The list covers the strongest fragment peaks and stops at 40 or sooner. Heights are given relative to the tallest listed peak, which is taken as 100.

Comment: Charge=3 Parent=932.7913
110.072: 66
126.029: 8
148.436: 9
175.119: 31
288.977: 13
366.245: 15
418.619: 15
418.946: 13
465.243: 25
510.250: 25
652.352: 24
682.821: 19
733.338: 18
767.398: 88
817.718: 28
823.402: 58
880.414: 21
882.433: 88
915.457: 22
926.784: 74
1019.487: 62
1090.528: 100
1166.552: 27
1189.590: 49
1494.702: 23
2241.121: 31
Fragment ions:
175.119 y1 +R
767.398 y7
882.433 y8 +D
1019.487 y9 +H
510.250 y9++
1090.528 y10 +A
1189.590 y11 +V
823.402 y22+++
465.243 b4
880.414 b8
682.821 b12++
926.784 prec-NH3+++
110.072 immonium H
Candidate peptides: {"DLVHTEGQLQNEEIVAHDGSATYLR via the M+1 peak": "80%", "DLVHTEGQLQN[Deamidated]EEIVAHDGSATYLR": "5%", "something else": "15%"}
The 1 Da shift has two readings: isotope or deamidation.
Measured neutral mass: 2795.352 Da (M+1 peak)

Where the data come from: The sample under study is from Homo sapiens. Digested with trypsin. Spectra were acquired by HCD fragmentation.